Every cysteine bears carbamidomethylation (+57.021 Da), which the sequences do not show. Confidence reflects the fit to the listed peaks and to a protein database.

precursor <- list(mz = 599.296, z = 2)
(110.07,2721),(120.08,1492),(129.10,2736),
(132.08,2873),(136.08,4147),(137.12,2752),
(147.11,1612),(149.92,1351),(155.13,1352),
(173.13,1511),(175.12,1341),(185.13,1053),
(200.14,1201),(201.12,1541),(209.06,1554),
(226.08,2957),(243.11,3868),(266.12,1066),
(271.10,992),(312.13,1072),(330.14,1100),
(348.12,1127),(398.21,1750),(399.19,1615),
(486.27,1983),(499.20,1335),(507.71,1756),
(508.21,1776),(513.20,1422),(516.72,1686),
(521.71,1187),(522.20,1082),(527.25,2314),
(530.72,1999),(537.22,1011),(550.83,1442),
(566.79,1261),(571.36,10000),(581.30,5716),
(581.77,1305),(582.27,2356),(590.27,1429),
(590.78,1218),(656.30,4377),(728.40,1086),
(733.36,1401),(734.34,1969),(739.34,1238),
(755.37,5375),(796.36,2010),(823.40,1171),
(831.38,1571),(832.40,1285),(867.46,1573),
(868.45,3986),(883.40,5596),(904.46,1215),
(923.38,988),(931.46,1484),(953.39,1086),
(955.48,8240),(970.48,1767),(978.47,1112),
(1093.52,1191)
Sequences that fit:
  NQSLVEENEK[Label:13C(6)15N(2)] (prob. 99%)
Modifications: a heavy SILAC label on K10
Molecular formula: C42[13C]6H80N12[15N]2O21
Backbone bonds with an ion: 7 of 9
Measured neutral mass: 1196.577 Da
Order taken from the database: N1-Q2, N8-E9
Fragment annotation:
y1-H2O: 137.12
y1: 155.13
b2-NH3: 226.08
b2: 243.11
b3-H2O: 312.13
b3: 330.14
y3: 398.21
y4: 527.25
p-NH3²⁺: 590.78
y5: 656.30
y6: 755.37
y7: 868.45
y8: 955.48

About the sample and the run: Species of origin: Homo sapiens. The study asks how the stress granule nucleator G3BP1 partitions mRNAs and proteins under arsenite-induced oxidative stress in prostate cancer PC-3 cells. For proteomics, APEX proximity labelling compared heavy SILAC cells expressing APEX-G3BP1 with light SILAC cells expressing empty APEX vector, with or without arsenite. Biotinylated proteins were pulled down with streptavidin and the light and heavy samples were mixed per run. Conditions of this sample: strain: PC-3; material: cells; extract: streptavidin pull-down of APEX-biotinylated proteins; silac mix: light empty-vector APEX control and heavy APEX-G3BP1. enzyme=trypsin. MS instrument: Orbitrap Fusion Lumos | fragmentation: HCD.